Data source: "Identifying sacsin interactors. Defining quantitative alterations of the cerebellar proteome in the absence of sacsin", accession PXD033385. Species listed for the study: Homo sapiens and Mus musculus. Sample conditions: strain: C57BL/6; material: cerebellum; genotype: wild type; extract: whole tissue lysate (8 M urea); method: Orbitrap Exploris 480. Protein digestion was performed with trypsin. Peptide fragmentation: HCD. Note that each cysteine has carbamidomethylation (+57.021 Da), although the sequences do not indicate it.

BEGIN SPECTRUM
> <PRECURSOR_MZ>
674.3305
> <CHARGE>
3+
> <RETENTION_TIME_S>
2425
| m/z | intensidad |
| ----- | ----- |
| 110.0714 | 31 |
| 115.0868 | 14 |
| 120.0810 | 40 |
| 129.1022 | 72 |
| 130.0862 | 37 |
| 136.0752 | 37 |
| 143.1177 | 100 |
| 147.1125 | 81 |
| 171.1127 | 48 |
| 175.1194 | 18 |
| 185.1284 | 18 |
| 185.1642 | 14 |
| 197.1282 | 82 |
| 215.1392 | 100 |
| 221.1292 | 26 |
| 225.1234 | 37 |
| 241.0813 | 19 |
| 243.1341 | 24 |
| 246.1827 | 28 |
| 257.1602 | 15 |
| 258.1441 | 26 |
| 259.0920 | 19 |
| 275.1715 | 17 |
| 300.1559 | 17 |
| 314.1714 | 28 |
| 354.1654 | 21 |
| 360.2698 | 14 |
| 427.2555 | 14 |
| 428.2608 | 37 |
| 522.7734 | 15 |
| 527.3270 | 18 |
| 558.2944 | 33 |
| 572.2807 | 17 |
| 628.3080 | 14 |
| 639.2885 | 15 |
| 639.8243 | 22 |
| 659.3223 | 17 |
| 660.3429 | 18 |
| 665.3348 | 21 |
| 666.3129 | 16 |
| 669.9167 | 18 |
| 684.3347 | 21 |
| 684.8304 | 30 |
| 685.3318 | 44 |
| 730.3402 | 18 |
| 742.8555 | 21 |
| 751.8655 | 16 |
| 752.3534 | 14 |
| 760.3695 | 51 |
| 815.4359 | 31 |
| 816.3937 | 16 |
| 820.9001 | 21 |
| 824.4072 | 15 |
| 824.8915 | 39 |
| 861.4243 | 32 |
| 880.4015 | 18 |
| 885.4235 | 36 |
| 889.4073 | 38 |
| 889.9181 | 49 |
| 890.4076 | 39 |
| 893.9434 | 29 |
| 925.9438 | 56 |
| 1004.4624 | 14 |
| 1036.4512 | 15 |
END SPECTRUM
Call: AVELMERTEM[+15.9949]PCQALVK - 0.50; AVELM[+15.9949]ERTEMPCQALVK - 0.35
Same sequence; the site is what is uncertain.
Protein match: Cytoskeleton-associated protein 5 (Ckap5, A2AGT5)
Position in protein: 626-642
Species: Mus musculus
Neutral mass: 2019.970 Da
Peak labels for the first candidate: 129.1022 y_1-H2O; 130.0862 y_1-NH3; 143.1177 a_2; 147.1125 y_1; 171.1127 b_2; 246.1827 y_2; 300.1559 b_3; 815.4359 y_7; 861.4243 y_14^2; 893.9434 y_15-CH4SO^2; 925.9438 y_15^2